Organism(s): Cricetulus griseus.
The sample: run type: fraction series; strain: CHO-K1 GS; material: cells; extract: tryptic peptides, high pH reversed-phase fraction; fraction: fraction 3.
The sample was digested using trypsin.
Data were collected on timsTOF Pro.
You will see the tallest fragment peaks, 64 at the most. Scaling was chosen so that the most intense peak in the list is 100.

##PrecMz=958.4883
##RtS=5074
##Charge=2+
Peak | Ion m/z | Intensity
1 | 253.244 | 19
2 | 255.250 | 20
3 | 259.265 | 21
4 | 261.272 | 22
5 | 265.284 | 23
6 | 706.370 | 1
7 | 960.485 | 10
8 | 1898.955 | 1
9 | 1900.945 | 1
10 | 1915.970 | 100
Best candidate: [TMTpro]-DQSASTTYFC[Carbamidomethyl]K[TMTpro] [low, 60%]
Interpreted peaks: 706.370 b4, 1915.970 precursor